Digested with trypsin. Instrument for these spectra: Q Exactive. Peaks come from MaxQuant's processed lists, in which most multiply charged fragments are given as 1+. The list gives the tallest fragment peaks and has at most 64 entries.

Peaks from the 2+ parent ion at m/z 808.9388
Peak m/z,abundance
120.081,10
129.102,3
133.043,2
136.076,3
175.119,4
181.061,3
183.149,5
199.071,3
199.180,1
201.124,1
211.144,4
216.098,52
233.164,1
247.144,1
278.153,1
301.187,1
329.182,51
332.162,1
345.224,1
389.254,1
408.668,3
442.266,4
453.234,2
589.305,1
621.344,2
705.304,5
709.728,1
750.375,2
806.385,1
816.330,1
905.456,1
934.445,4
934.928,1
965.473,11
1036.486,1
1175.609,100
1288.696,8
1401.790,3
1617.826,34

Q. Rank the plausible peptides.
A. SQLLPISQETMTLR [0.99]

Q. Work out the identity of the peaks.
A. 175.119 -> y1 | 183.149 -> int(LP-CO) | 199.071 -> b2-NH3 | 201.124 -> int(IS) | 211.144 -> int(LP) | 216.098 -> b2 | 301.187 -> a3 | 329.182 -> b3 | 389.254 -> y3 | 442.266 -> b4 | 621.344 -> y5 | 750.375 -> y6 | 965.473 -> y8 | 1175.609 -> y10 | 1288.696 -> y11 | 1401.790 -> y12

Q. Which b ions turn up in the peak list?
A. b2, b3 and b4.

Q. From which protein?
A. Alpha-mannosidase (NEMVEDRAFT_v1g244860, A7SFA1), residues 521 to 534.

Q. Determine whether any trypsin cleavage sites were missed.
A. The peptide contains none.